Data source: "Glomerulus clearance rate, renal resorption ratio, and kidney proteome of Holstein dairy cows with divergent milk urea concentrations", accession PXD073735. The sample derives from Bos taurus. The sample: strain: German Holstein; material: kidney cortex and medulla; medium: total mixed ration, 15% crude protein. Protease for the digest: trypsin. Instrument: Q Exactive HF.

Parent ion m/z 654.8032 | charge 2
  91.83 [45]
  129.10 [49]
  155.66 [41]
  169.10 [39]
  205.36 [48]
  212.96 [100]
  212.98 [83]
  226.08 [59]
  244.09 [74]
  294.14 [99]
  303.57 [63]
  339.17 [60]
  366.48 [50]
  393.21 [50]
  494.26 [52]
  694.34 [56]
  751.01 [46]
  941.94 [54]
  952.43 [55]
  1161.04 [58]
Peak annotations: y1-H2O 129.10 | b2-H2O 226.08 | b2 244.09 | y2 294.14 | b3-H2O 339.17 | y3 393.21 | y4 494.26 | y6 694.34 | y8 952.43
Best candidate: ENLEEEATVM[Oxidation]K (confidence 0.99)
Mods: oxidation on M10 | Chemical formula: C53H89N13O23S | Precursor error: +0.3 ppm | Explained intensity: 47% | Bond coverage: 6 of 10 | Stretches of unproven order: E1-N2, E6-A7, M10-K11